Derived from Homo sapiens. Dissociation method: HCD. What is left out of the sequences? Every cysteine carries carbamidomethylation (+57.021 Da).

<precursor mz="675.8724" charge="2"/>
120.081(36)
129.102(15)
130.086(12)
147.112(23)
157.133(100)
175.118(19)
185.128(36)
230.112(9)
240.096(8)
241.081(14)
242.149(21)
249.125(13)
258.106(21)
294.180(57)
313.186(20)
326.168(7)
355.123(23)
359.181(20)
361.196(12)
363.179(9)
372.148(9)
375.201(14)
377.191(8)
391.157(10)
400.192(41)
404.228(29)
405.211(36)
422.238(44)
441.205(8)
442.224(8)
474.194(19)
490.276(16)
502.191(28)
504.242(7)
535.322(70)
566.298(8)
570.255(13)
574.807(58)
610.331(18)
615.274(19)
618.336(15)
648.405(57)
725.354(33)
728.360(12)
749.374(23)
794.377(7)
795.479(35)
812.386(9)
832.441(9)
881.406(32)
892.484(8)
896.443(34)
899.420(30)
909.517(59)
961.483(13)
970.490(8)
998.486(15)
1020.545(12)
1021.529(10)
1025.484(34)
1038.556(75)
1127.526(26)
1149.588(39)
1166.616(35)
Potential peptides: {"ALQENFLLQFK": 0.99}
PTMs: none | Formula: C64H99N15O17 | Precursor mass error: -3.0 ppm | Source protein: Secretagogin (SCGN, O76038) | Protein positions: 179-189 | Precursor neutral mass: 1349.730 Da | Order not fixed by the main ion series: A1-L2
Labelled peaks: 157.133 -> a2, 1038.556 -> y8, 535.322 -> y4, 909.517 -> y7, 574.807 -> y9-H2O^2, 648.405 -> y5, 294.180 -> y2, 422.238 -> y3, 1149.588 -> y9-NH3, 120.081 -> imm(F), 405.211 -> y3-NH3, 185.128 -> b2, 1166.616 -> y9, 795.479 -> y6, 404.228 -> y3-H2O, 147.112 -> y1, 258.106 -> internal QE, 242.149 -> internal LQ, 313.186 -> b3, 129.102 -> y1-H2O, 375.201 -> internal NFL, 1020.545 -> y8-H2O, 130.086 -> y1-NH3, 391.157 -> internal ENF, 1021.529 -> y8-NH3, 230.112 -> internal QE-CO, 372.148 -> internal QEN, 240.096 -> internal QE-H2O, 892.484 -> y7-NH3, 442.224 -> b4, 504.242 -> internal ENFL
Likely interfering peptide: RENPLDSSVEFM[Oxidation]QIWR (3+), giving 175.118 -> y1, 361.196 -> y2, 400.192 -> b3, 610.331 -> b5, 725.354 -> b6, 749.374 -> y5, 812.386 -> b7, 896.443 -> y6, 899.420 -> b8, 998.486 -> b9, 1025.484 -> y7, 1127.526 -> b10